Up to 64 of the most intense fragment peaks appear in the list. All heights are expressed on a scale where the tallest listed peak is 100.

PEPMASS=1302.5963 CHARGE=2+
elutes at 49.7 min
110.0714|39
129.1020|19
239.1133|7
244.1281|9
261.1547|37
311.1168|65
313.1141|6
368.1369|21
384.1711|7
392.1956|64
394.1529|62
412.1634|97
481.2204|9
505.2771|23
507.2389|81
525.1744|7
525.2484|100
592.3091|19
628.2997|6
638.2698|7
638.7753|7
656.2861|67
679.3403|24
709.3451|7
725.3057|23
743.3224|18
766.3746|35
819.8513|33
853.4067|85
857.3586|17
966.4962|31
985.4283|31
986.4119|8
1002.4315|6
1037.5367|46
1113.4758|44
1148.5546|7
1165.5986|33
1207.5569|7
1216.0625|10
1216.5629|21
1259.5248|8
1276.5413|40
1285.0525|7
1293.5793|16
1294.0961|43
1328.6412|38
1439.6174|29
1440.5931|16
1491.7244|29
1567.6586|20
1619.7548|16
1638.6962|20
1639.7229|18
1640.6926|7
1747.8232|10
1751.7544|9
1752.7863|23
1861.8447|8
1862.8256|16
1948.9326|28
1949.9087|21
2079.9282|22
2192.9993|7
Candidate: [+42.0106]-MHTLMSNQQYYQALSSSSIMNK, 0.99
PTMs: acetylation on the N-terminus
Precursor error: -1.5 ppm
Bond coverage: 20 of 21
Protein: Tropomodulin-1 (TMOD1, P28289)
Organism: Homo sapiens
Observed mass: 2603.178 Da
Peak identities:
b4	525.2484
b3	412.1634
y8	853.4067
b4-H2O	507.2389
b5	656.2861
b2	311.1168
y3	392.1956
b3-H2O	394.1529
y10	1037.5367
b9	1113.4758
precursor-NH3^2+	1294.0961
b10	1276.5413
imm(H)	110.0714
y12	1328.6412
y2	261.1547
y7	766.3746
b13^2+	819.8513
y11	1165.5986
b8	985.4283
y9	966.4962
b11	1439.6174
y13	1491.7244
y17	1948.9326
y6	679.3403
y4	505.2771
b6-H2O	725.3057
y18	2079.9282
y21^2+ M+1	1216.5629
b13	1638.6962
b12	1567.6586
y1-H2O	129.1020
y5	592.3091
b6	743.3224
b7	857.3586
precursor-H2O^2+	1293.5793
y14	1619.7548
y15	1747.8232
y21^2+	1216.0625
y2-NH3	244.1281
b14	1751.7544
y16	1861.8447
b10-NH3	1259.5248
y11-NH3	1148.5546
internal HT	239.1133
a3	384.1711
y21-NH3^2+	1207.5569
y19	2192.9993
b5-H2O	638.2698

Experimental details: The sample originates from Homo sapiens. Precursors were fragmented using HCD.